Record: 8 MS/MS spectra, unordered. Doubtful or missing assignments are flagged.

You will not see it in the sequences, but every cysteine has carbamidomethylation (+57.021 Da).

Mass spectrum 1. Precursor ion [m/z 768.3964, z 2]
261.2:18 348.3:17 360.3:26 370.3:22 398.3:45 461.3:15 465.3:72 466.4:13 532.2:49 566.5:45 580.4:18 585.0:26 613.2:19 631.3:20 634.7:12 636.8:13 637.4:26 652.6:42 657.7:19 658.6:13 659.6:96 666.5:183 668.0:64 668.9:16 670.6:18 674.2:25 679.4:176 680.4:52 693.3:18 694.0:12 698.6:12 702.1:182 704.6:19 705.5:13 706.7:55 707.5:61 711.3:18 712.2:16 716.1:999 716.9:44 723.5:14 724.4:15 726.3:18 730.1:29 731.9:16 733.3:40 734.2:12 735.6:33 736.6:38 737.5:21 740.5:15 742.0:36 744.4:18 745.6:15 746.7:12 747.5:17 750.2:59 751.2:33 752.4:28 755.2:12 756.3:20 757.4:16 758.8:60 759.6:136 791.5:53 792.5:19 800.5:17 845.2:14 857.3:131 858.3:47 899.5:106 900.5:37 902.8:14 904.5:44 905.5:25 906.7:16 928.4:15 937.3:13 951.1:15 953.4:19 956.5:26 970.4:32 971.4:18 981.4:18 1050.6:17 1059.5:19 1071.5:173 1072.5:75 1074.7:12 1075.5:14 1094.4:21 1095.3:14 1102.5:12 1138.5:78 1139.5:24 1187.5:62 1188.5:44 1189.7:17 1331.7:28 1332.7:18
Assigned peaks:
  465.3 y4
  637.4 y6
  857.3 y8
  970.4 y9
  1138.5 y11
  398.3 b3
  566.5 b5
  679.4 b6
  736.6 b7
  899.5 b8
  956.5 b9
  1071.5 b10
  1331.7 b12
  666.5 b12++
  716.1 b13++
  370.3 a3
  759.6 precursor-H2O++
  466.4 y4 13C
  680.4 b6 13C
  737.5 b7 13C
  858.3 y8 13C
  900.5 b8 13C
  971.4 y9 13C
  1072.5 b10 13C
  1139.5 y11 13C
  1332.7 b12 13C
Matches:
  RQLPAIGYGDPYVS	very strong
Chemical formula: C70H106N18O21
Precursor error: +0.2 ppm
Termini: one end was not made by the enzyme

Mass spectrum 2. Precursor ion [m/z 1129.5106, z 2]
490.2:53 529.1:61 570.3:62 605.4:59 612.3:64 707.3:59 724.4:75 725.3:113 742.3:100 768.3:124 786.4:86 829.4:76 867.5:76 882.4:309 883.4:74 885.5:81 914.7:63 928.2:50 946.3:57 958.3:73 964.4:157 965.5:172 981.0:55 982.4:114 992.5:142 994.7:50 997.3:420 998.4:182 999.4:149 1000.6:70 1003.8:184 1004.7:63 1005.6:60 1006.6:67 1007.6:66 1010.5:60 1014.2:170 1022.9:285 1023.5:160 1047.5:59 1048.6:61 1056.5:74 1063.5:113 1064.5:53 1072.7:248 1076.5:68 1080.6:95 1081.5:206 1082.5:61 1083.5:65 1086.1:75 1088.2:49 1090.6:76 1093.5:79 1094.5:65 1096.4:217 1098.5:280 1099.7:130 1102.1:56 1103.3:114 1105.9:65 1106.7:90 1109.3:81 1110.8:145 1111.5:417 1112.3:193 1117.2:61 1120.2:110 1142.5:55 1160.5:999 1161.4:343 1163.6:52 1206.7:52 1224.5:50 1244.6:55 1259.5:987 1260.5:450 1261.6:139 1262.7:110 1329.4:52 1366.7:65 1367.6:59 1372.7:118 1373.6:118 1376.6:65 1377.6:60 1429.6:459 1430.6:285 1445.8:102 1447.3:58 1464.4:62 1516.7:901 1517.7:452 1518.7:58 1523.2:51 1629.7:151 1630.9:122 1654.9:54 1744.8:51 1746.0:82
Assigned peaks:
  490.2 y4
  768.3 y6
  882.4 y7
  997.3 y8
  1160.5 y9
  1259.5 y10
  1372.7 y11
  1429.6 y12
  1516.7 y13
  1629.7 y14
  1744.8 y15
  965.5 y17++
  1022.9 y18++
  1072.7 y19++
  742.3 b7
  829.4 b8
  1098.5 b11
  1376.6 b13
  1063.5 y19-H2O++
  612.3 b6-NH3
  724.4 b7-H2O
  725.3 b7-NH3
  982.4 b10-NH3
  1080.6 b11-H2O
  1081.5 b11-NH3
  1244.6 b12-NH3
  883.4 y7 13C
  998.4 y8 13C
  1082.5 b11-NH3 13C
  1099.7 b11 13C
  1161.4 y9 13C
  1260.5 y10 13C
  1373.6 y11 13C
  1377.6 b13 13C
  1430.6 y12 13C
  1517.7 y13 13C
  1630.9 y14 13C
Matches:
  NVN(+0.98)GQDISGIVYDNYDDVEK	strong
Chemical formula: C96H144N24O39
Precursor error: +1.9 ppm

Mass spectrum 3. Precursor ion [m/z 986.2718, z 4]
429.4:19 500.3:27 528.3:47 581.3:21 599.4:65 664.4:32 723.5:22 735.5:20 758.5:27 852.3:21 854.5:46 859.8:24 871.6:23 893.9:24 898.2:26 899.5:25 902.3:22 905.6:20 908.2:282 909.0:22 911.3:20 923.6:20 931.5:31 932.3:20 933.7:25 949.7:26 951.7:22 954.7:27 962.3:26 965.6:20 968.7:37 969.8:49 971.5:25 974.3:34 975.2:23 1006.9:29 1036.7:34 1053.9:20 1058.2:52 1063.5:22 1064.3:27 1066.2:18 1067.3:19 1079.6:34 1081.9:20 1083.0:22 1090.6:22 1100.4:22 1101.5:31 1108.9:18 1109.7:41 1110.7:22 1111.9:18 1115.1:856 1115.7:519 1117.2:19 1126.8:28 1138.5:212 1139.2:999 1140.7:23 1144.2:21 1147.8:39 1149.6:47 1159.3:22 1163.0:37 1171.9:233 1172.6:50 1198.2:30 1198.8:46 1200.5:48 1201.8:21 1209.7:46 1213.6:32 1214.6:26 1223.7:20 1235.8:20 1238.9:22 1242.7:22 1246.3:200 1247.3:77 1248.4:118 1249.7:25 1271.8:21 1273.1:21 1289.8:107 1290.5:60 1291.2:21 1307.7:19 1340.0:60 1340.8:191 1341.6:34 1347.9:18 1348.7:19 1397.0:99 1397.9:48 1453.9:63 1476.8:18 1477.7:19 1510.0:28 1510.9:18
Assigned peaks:
  1209.7 y10
  1246.3 y20++
  1289.8 y21++
  1397.0 y23++
  1510.0 y25++
  1115.1 y29+++
  1171.9 y31+++
  528.3 b5
  599.4 b6
  1036.7 b11
  1149.6 b12
  581.3 b6-H2O
Matches:
  LSDLVAPGGILIITSPYTWLEEFTDKETWLGGYKK as its M+1 isotope	strong
Chemical formula: C186H282N40O54

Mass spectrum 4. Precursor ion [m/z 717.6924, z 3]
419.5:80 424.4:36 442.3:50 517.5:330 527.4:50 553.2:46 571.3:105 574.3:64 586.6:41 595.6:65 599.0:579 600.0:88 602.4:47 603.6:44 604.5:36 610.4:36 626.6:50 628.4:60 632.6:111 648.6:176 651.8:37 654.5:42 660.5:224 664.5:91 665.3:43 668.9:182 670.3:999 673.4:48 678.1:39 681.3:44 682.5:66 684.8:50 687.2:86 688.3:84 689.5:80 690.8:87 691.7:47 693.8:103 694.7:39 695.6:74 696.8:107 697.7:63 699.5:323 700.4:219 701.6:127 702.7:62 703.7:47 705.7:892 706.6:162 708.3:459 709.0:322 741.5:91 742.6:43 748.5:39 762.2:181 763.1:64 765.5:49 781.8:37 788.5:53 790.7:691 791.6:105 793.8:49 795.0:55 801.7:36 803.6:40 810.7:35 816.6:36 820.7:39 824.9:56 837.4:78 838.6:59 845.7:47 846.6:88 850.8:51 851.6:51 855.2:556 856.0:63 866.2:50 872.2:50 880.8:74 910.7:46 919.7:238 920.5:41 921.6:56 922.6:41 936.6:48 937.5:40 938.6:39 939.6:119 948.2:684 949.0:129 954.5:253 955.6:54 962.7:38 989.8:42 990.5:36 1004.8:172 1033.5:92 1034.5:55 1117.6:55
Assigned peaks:
  1033.5 y10
  517.5 y10++
  599.0 y11++
  705.7 y13++
  762.2 y14++
  790.7 y15++
  919.7 y17++
  948.2 y18++
  632.6 y18+++
  1004.8 y19++
  670.3 y19+++
  693.8 y20+++
  442.3 b5
  571.3 b6
  628.4 b7
  741.5 b8
  954.5 b10
  1117.6 b11
  648.6 y12++ or b13-H2O++
  855.2 y16++ or b9
  742.6 b8 13C
  955.6 b10 13C
  1034.5 y10 13C
Matches:
  AALGEEGINVYPVGPHQDGAR as its M+1 isotope	strong
  AALGEEGIN(+0.98)VYPVGPHQDGAR	very weak
A deamidated peptide is hard to tell from a heavier isotope of the unmodified one.
Chemical formula: C93H144N28O31

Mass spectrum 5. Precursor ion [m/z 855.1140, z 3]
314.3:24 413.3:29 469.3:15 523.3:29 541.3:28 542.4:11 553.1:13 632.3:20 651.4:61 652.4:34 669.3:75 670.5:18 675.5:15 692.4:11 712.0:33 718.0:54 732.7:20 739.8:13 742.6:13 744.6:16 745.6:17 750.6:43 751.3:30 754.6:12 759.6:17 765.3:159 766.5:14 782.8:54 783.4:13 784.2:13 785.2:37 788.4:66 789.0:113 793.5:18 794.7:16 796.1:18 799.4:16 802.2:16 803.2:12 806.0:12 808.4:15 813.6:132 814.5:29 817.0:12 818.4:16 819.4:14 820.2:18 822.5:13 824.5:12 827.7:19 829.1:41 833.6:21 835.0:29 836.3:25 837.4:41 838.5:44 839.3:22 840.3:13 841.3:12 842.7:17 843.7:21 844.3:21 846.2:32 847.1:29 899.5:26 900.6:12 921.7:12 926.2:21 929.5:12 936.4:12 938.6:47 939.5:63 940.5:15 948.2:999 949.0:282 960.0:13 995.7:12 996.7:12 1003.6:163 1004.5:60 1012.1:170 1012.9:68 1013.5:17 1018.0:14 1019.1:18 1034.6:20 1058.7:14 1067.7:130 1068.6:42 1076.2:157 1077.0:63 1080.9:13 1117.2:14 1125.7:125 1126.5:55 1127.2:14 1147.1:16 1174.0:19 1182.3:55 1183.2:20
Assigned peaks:
  785.2 y15++
  813.6 y16++
  899.5 y18++
  948.2 y19++
  1012.1 y20++
  1076.2 y21++
  1125.7 y22++
  1182.3 y23++
  314.3 b3
  413.3 b4
  541.3 b5
  669.3 b6
  938.6 b9
  833.6 b17++
  523.3 b5-H2O
  651.4 b6-H2O
  1034.6 b11-H2O
  542.4 b5 13C
  670.5 b6 13C
Matches:
  TVIVQQPTAGGTGNPLMVSTIEGHR	strong
Chemical formula: C109H183N33O36S
Precursor error: -0.9 ppm
Termini: one end was not made by the enzyme

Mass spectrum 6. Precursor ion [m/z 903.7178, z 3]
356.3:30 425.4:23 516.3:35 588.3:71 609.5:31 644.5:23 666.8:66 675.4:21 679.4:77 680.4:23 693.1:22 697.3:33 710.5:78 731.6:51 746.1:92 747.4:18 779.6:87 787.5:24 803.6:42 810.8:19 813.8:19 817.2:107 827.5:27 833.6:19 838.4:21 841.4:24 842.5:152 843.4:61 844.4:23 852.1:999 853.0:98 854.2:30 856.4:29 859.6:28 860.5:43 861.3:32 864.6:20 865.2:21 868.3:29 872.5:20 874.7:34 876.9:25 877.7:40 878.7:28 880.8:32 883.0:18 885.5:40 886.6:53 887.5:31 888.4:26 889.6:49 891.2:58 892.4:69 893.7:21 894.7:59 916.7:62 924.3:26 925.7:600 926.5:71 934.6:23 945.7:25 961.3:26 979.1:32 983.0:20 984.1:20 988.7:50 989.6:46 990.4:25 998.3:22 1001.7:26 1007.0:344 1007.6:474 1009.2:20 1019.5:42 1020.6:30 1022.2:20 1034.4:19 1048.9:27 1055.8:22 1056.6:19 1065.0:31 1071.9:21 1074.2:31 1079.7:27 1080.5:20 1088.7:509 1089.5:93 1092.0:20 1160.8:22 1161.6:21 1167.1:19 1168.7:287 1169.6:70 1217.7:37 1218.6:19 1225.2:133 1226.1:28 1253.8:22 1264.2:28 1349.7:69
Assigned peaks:
  859.6 y8
  1217.7 y11
  666.8 y12++
  746.1 y14++
  852.1 y16++
  925.7 y17++
  1007.0 y18++
  1088.7 y19++
  1168.7 y20++
  779.6 y20+++
  1225.2 y21++
  817.2 y21+++
  697.3 b5
  860.5 b6
  842.5 y8-NH3 or b6-H2O
  1218.6 y11 13C
Matches:
  EMLCYYFPDASN(+0.98)NDEKSPVSEGR	weak
  EMLCYYFPDASNN(+0.98)DEKSPVSEGR	very weak
Localization is not certain.

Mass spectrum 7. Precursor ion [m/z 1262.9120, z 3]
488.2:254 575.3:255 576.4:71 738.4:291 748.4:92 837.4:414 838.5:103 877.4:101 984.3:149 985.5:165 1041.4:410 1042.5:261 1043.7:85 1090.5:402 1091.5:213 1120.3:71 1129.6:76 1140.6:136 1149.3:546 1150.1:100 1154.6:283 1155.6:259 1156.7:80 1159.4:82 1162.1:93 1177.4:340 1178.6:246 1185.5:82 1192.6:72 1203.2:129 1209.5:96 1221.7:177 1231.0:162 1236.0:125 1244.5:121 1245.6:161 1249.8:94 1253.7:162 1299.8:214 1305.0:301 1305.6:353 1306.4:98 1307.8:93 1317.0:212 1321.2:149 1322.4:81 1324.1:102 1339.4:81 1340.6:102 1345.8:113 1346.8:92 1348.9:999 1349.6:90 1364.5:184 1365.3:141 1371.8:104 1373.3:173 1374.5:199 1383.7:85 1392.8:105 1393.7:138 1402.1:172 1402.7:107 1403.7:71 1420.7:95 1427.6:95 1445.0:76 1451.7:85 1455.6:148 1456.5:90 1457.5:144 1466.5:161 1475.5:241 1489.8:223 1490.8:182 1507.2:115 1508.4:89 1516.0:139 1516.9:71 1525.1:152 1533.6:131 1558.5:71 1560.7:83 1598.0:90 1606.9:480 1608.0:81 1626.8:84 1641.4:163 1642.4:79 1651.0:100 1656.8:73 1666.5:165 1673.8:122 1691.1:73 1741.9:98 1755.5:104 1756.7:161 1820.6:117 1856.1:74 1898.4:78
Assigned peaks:
  488.2 y4
  575.3 y5
  738.4 y6
  837.4 y7
  984.3 y8
  1041.4 y9
  1154.6 y10
  1253.7 y11
  1626.8 y14
  1741.9 y15
  1856.1 y16
  1149.3 y20++
  1221.7 y22++
  1305.6 y24++
  1348.9 y25++
  1427.6 y27++
  1455.6 y28++
  1666.5 y31++
  748.4 b6
  877.4 b7
  1090.5 b10
  1177.4 b11
  1345.8 b13
  1402.7 b14
  1489.8 b15
  1673.8 b17
  1203.2 b23++
  1317.0 b25++
  1402.1 b27++
  1606.9 b30++
  1756.7 b33++
  1656.8 b17-NH3
  1129.6 b22-H2O++
  1641.4 b31-H2O++
  576.4 y5 13C
  838.5 y7 13C
  1042.5 y9 13C
  1091.5 b10 13C
  1155.6 y10 13C
  1178.6 b11 13C
  1346.8 b13 13C
  1403.7 b14 13C
  1490.8 b15 13C
Matches:
  DKIVYEEGGVSPAGSPSQ(+0.98)ENDDEEVLGFVYSPDEK	weak
  DKIVYEEGGVSPAGSPSQEN(+0.98)DDEEVLGFVYSPDEK	weak
Localization is not certain.

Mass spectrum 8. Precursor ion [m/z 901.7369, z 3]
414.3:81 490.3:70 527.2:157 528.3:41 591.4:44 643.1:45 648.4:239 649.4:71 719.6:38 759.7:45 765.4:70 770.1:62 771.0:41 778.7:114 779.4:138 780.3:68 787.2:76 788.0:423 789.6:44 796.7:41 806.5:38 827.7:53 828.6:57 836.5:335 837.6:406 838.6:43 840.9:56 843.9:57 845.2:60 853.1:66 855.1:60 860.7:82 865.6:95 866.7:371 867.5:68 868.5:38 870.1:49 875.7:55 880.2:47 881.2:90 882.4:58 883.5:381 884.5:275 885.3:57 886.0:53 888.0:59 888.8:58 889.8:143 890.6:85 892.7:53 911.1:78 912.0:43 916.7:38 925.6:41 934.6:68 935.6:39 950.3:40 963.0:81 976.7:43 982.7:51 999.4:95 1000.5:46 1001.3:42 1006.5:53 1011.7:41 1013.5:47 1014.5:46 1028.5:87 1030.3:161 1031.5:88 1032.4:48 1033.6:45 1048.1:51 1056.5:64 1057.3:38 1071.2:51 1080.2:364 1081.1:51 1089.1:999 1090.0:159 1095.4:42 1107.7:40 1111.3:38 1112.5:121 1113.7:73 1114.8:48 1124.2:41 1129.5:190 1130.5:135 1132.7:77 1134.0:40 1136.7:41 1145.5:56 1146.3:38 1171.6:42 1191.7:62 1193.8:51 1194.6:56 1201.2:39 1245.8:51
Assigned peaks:
  490.3 y4
  591.4 y5
  648.4 y6
  779.4 y7
  836.5 y8
  999.4 y9
  1056.5 y10
  1171.6 y11
  788.0 y14++
  837.6 y15++
  1089.1 y19++
  414.3 b3
  527.2 b4
  883.5 b7
  1030.3 b8
  1129.5 b9
  963.0 b16++
  1028.5 b17++
  778.7 y14-H2O++
  1080.2 y19-H2O++
  1112.5 b9-NH3
  528.3 b4 13C
  649.4 y6 13C
  780.3 y7 13C
  884.5 b7 13C
  1000.5 y9 13C
  1031.5 b8 13C
  1057.3 y10 13C
  1113.7 b9-NH3 13C
  1130.5 b9 13C
Matches:
  LWNLPCVFVCENN(+0.98)GYGMGTSVER	strong
  LWNLPCVFVCEN(+0.98)NGYGMGTSVER	very weak
Localization is not certain.
Chemical formula: C117H175N31O37S3
Precursor error: -1.4 ppm

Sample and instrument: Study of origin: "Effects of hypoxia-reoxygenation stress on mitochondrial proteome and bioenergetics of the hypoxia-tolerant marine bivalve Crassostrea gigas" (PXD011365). This one is from Magallana gigas. Digest: trypsin. MS2 resolution: low (0.5 m/z tolerance).